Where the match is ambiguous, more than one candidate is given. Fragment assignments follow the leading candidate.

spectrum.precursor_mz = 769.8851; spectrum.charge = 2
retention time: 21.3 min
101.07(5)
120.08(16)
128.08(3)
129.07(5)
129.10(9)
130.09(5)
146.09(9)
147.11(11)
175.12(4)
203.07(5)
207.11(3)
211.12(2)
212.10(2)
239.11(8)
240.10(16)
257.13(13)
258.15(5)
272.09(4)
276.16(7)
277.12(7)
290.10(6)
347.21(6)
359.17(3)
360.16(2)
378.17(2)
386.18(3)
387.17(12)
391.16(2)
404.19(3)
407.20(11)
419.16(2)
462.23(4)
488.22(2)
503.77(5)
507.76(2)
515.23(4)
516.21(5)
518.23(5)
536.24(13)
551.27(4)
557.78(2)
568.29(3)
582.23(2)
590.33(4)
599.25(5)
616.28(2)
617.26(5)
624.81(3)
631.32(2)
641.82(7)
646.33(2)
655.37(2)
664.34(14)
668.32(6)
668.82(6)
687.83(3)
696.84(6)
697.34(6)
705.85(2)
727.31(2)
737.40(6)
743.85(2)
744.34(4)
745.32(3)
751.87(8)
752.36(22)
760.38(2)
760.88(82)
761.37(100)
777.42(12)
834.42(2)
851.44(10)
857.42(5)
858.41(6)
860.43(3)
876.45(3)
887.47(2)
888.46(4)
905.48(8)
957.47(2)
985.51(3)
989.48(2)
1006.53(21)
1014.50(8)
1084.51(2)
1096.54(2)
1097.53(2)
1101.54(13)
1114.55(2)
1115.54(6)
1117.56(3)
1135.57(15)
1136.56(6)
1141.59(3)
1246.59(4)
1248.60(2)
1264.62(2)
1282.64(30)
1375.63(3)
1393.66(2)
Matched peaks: 147.11 [y1] | 276.16 [y2] | 407.20 [y3] | 536.24 [y4] | 664.34 [y5] | 777.42 [y6] | 905.48 [y7] | 1006.53 [y8] | 503.77 [y8++] | 1135.57 [y9] | 568.29 [y9++] | 1282.64 [y10] | 641.82 [y10++] | 705.85 [y11++] | 257.13 [b2] | 404.19 [b3] | 129.10 [y1-H2O] | 130.09 [y1-NH3] | 258.15 [y2-H2O] | 518.23 [y4-H2O] | 646.33 [y5-H2O] | 887.47 [y7-H2O] | 888.46 [y7-NH3] | 1117.56 [y9-H2O] | 1393.66 [y11-NH3] | 697.34 [y11-NH3++] | 239.11 [b2-H2O] | 240.10 [b2-NH3] | 386.18 [b3-H2O] | 387.17 [b3-NH3] | 515.23 [b4-H2O] | 516.21 [b4-NH3] | 616.28 [b5-H2O] | 617.26 [b5-NH3] | 744.34 [b6-H2O] | 745.32 [b6-NH3] | 857.42 [b7-H2O] | 985.51 [b8-H2O] | 1114.55 [b9-H2O] | 1115.54 [b9-NH3] | 557.78 [b9-H2O++] | 1246.59 [b10-NH3] | 1375.63 [b11-NH3] | 687.83 [b11-H2O++] | 101.07 [a1] | 760.88 [prec-H2O++] | 761.37 [prec-NH3++] | 277.12 [internal FE] | 360.16 [internal FET-H2O] | 378.17 [internal FET] | 120.08 [imm F]
Likeliest peptide: QQFETQLKEMEK (confidence 99%)
Calculated monoisotopic mass: 1537.7446 Da
Precursor error: +7.1 ppm
Bonds covered: 11 of 11
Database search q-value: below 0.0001
Protein match: Prefoldin subunit beta (pfdB, Q6M0M5)
Position in protein: 29-40
Organism: Methanococcus maripaludis
Precursor neutral mass: 1537.756 Da
Stretches of unproven order: none
Probable co-eluting peptide: SDSFSYNFKDTAR [z=2] - 175.12 [y1] | 203.07 [b2] | 290.10 [b3] | 347.21 [y3] | 462.23 [y4] | 590.33 [y5] | 737.40 [y6] | 851.44 [y7] | 1014.50 [y8] | 1101.54 [y9] | 1248.60 [y10]

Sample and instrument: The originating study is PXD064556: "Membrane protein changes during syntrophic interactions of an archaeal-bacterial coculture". Species in the dataset: Nitratidesulfovibrio vulgaris str. Hildenborough and Methanococcus maripaludis S2. Enzyme used for proteolysis: trypsin. The instrument in this experiment was Orbitrap Exploris 480; ions were fragmented by HCD.